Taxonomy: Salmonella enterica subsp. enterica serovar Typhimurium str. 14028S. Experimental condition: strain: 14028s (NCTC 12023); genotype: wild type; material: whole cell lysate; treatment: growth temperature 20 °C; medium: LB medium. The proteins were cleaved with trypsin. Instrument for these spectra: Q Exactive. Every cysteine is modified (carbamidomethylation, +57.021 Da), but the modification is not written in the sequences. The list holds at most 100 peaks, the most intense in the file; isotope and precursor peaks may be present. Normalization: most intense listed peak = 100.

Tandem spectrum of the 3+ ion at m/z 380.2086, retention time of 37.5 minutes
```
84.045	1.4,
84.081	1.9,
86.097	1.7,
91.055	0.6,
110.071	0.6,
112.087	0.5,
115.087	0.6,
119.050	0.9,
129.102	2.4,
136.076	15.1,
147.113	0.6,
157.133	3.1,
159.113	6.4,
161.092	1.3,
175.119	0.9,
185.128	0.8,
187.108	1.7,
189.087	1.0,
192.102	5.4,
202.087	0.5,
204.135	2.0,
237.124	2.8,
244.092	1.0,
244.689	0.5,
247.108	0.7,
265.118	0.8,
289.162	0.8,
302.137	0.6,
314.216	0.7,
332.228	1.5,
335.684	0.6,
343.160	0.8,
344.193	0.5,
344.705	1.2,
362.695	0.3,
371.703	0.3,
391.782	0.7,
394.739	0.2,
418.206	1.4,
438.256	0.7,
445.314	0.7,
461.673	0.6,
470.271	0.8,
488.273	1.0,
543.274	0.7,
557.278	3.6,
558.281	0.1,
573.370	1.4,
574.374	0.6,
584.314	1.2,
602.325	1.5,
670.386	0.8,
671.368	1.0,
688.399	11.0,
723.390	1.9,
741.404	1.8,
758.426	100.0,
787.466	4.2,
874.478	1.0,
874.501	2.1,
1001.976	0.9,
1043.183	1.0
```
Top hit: YTSVDQLKGK (almost certain, 99%)
Chemical formula: C50H83N13O17 | Matched intensity: 29% | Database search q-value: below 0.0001 | Order not fixed by the main ion series: none
Ion assignments: {"147.113": "y1", "204.135": "y2", "332.228": "y3", "445.314": "y4", "573.370": "y5", "688.399": "y6", "344.705": "y6^2", "787.466": "y7", "874.501": "y8", "488.273": "y9^2", "265.118": "b2", "129.102": "y1-H2O", "187.108": "y2-NH3", "314.216": "y3-H2O", "670.386": "y6-H2O", "671.368": "y6-NH3", "247.108": "b2-H2O", "237.124": "a2", "302.137": "SVD internal", "343.160": "VDQ internal", "84.045": "imm Q-NH3", "84.081": "imm K-NH3", "86.097": "imm L/I", "136.076": "imm Y", "574.374": "y5 iso1"}
Likely co-fragmented peptide: AIREGGR (2+, m/z 379.72): y1 175.119, b2 185.128, y3 289.162, y4 418.206, b4 470.271, b6 584.314